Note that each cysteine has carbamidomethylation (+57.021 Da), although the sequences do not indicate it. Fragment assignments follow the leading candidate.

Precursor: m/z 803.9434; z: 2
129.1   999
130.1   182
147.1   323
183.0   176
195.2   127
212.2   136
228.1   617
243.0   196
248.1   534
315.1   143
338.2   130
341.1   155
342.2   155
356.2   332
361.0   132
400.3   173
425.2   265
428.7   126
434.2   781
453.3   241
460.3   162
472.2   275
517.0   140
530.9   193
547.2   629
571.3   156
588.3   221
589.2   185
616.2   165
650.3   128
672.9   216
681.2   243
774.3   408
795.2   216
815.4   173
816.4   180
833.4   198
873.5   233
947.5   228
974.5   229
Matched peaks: 129.1 [y1-H2O], 434.2 [y4], 547.2 [y5], 228.1 [b2], 248.1 [y2], 774.3 [y7], 356.2 [b3], 147.1 [y1], 453.3 [b4-NH3], 873.5 [y8], 974.5 [y9], 947.5 [b8], 795.2 [p-H2O++], 833.4 [b7], 530.9 [b9++], 816.4 [b7-NH3], 815.4 [b7-H2O], 616.2 [b5-NH3], 338.2 [b3-H2O]
ID: KVQNYTVNILGETK, probability 99%
PTMs: none; Precursor error: -0.2 ppm; Intensity explained: 65%

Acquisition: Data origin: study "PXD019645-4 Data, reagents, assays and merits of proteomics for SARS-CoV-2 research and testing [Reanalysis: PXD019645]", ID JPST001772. Proteolysis was carried out with trypsin. Acquisition was done on Orbitrap Fusion Lumos. MS2 resolution: low (0.5 m/z tolerance).